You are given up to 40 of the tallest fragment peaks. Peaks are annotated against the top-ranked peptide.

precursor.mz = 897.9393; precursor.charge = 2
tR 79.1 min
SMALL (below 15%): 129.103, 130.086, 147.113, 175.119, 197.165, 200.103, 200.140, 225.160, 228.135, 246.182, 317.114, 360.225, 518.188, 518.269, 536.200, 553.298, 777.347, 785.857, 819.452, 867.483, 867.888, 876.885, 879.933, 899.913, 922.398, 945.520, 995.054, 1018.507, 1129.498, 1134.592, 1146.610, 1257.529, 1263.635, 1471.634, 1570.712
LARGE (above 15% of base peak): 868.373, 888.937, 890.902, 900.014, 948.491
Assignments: 129.10 -> y1-18 | 130.09 -> y1-17 | 147.11 -> y1 | 246.18 -> y2 | 317.11 -> b2-18 | 360.23 -> y3 | 518.19 -> b4-18 | 536.20 -> b4 | 888.94 -> precursor-18(2+) | 1018.51 -> y9 | 1146.61 -> y10
Leading candidate: (+42.01)-YENSLKEGETLENVK
Probability correct: 0.40
Neutral mass: 1793.864 Da

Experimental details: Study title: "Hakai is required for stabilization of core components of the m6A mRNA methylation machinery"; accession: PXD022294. Derived from Drosophila melanogaster. Sample details: strain: S2R+; material: cells; silac mix: Hakai knockdown (heavy) vs lacZ control knockdown (light), forward. Protease for the digest: trypsin. Instrument and fragmentation method: Q Exactive Plus, HCD.